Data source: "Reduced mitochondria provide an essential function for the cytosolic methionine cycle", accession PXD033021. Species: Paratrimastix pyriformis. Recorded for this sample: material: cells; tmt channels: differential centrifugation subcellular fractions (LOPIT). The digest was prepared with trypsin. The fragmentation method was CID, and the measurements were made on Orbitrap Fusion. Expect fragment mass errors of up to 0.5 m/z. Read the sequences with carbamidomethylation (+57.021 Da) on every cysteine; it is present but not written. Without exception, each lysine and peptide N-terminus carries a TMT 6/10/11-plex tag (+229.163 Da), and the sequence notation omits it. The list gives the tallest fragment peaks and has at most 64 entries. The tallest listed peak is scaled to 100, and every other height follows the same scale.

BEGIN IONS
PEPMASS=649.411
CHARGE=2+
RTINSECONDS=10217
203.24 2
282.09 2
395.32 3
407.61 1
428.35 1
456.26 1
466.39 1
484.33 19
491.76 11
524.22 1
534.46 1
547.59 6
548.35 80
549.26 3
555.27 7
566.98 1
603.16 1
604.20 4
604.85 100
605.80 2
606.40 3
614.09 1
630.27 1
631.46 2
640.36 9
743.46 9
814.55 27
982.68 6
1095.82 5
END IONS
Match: VVAMIAPAILA
Probability: 0.99
PTMs: only the fixed ones
Chemical formula: C58[13C]4H109N12[15N]O14S
Theoretical neutral mass: 1296.8042 Da
Specificity: one end was not made by the enzyme
Ion assignments: 203.24 (y2+), 484.33 (y5+), 555.27 (y6+), 640.36 (precursor-H2O++), 743.46 (b5+), 814.55 (b6+), 982.68 (b8+), 1095.82 (b9+)